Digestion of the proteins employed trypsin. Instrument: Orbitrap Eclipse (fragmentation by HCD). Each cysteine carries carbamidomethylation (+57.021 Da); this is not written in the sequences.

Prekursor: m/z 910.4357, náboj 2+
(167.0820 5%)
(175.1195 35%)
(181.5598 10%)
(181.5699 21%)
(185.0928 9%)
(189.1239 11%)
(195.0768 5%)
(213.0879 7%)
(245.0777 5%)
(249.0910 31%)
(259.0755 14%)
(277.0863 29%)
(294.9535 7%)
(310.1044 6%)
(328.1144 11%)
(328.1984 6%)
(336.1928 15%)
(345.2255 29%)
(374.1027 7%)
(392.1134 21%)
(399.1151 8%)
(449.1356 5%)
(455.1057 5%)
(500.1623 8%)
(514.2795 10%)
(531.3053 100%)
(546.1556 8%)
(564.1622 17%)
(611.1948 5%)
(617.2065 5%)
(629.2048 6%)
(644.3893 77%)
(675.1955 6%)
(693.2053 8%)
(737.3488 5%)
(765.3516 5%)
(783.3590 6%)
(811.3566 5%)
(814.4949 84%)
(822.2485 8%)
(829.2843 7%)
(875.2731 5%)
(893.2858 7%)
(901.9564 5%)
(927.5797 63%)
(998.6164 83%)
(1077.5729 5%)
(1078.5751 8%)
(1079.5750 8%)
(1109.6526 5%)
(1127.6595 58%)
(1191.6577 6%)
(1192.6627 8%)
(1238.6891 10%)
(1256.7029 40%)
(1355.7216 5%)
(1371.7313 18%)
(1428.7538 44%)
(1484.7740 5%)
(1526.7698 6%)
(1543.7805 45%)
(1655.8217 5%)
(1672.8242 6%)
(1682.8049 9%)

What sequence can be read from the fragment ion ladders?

Precursor: m/z 910.4357; charge: 2+; neutral mass: 1818.857 Da.

y series (read from the C-terminus; start 19.018, water plus a proton):
y1 175.1195: +156.1017 = R
y? 345.2255: +170.1060 = a gap that could be A + V, or G + L/I
y? 531.3053: +186.0798 = W
y? 644.3893: +113.0840 = L/I
y? 814.4949: +170.1056 = a gap that could be A + V, or G + L/I
y? 927.5797: +113.0848 = L/I
y? 998.6164: +71.0367 = A
y? 1127.6595: +129.0431 = E
y? 1256.7029: +129.0434 = E
y? 1371.7313: +115.0284 = D
y? 1428.7538: +57.0225 = G
y? 1543.7805: +115.0267 = D
y? 1672.8242: +129.0437 = E
From the final y ion to the full peptide (MH+): 147.04 = M(+15.99)

Stepping through the b ions from the N-terminus, beginning from a proton (1.007):
b2 277.0863: +276.0790 = a gap that could be E + M(+15.99)
b3 392.1134: +115.0271 = D
b4 449.1356: +57.0222 = G
b5 564.1622: +115.0266 = D
b6 693.2053: +129.0431 = E
b7 822.2485: +129.0432 = E
b8 893.2858: +71.0373 = A

These steps get as far as M[Oxidation]EDGDEEAL[gap 170.1056]LW[gap 170.1060]R, leaving the gaps open. Leu and Ile weigh the same, so both are written L.

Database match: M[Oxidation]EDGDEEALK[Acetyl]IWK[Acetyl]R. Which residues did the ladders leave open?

- K[Acetyl]: calculated 170.106, observed 170.1056
- K[Acetyl]: calculated 170.106, observed 170.1060
Calculated mass 1818.846 Da; observed 1818.857 Da.

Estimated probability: 0.90
Annotated peaks: 175.1195 (y1), 345.2255 (y2), 531.3053 (y3), 644.3893 (y4), 814.4949 (y5), 927.5797 (y6), 998.6164 (y7), 1127.6595 (y8), 1256.7029 (y9), 1371.7313 (y10), 1428.7538 (y11), 1543.7805 (y12), 1672.8242 (y13), 277.0863 (b2), 392.1134 (b3), 449.1356 (b4), 564.1622 (b5), 693.2053 (b6), 822.2485 (b7), 893.2858 (b8), 328.1984 (y2-NH3), 514.2795 (y3-NH3), 1109.6526 (y8-H2O), 1238.6891 (y9-H2O), 213.0879 (b2-CH4SO), 259.0755 (b2-H2O), 328.1144 (b3-CH4SO), 374.1027 (b3-H2O), 500.1623 (b5-CH4SO), 546.1556 (b5-H2O), 629.2048 (b6-CH4SO), 675.1955 (b6-H2O), 829.2843 (b8-CH4SO), 875.2731 (b8-H2O), 249.0910 (a2), 245.0777 (internal ED)